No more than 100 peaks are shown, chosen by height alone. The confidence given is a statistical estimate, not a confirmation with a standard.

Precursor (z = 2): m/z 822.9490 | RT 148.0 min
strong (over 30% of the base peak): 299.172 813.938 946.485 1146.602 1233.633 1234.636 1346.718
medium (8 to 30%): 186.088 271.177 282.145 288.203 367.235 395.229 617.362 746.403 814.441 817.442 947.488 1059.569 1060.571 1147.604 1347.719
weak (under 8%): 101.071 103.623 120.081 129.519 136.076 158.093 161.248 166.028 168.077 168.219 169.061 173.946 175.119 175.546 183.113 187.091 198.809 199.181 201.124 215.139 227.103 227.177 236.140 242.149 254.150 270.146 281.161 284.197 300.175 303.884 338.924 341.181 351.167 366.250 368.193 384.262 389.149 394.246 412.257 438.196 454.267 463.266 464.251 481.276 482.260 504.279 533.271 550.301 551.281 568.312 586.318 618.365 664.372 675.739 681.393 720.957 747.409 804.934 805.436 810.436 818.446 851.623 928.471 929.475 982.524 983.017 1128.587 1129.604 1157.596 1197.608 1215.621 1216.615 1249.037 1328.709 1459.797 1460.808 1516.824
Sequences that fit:
#1 QGLISSIEAQ(deam)LSELR - 0.99
PTMs: deamidation on Q10 | Theoretical neutral mass: 1643.8730 Da | Error: +6.3 ppm | Matched intensity: 91% | Stretches of unproven order: S12-E13
Peaks accounted for: 101.071 a1+, 158.093 a2+, 168.077 b2-H2O+, 169.061 b2-NH3+, 175.119 y1+, 183.113 IS-H2O internal, 186.088 b2+, 187.091 b2+ M+1, 199.181 LI-CO internal, 201.124 IS internal, 227.177 LI internal, 271.177 a3+, 281.161 b3-H2O+, 282.145 b3-NH3+, 284.197 GLI internal, 288.203 y2+, 299.172 b3+, 300.175 b3+ M+1, 384.262 a4+, 394.246 b4-H2O+, 395.229 b4-NH3+, 412.257 b4+, 481.276 b5-H2O+, 482.260 b5-NH3+, 504.279 y4+, 568.312 b6-H2O+, 586.318 b6+, 617.362 y5+, 618.365 y5+ M+1, 681.393 b7-H2O+, 746.403 y6+, 747.409 y6+ M+1, 810.436 b8-H2O+, 813.938 precursor-H2O++, 814.441 precursor-H2O++ M+1, 817.442 y7+, 818.446 y7+ M+1, 928.471 y8-H2O+, 929.475 y8-H2O+ M+1, 946.485 y8+, 947.488 y8+ M+1, 1059.569 y9+, 1060.571 y9+ M+1, 1128.587 y10-H2O+, 1146.602 y10+, 1147.604 y10+ M+1, 1215.621 y11-H2O+, 1216.615 y11-H2O+ M+1, 1233.633 y11+, 1234.636 y11+ M+1, 1328.709 y12-H2O+, 1346.718 y12+, 1347.719 y12+ M+1, 1459.797 y13+, 1460.808 y13+ M+1, 1516.824 y14+

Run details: This sample is of Homo sapiens origin. Recorded for this sample: material: stimulated saliva; extract: LysC and trypsin digest; method: nano-LC C18 reversed phase, Q Exactive HF, top12 DDA HCD. Fragmentation technique: HCD.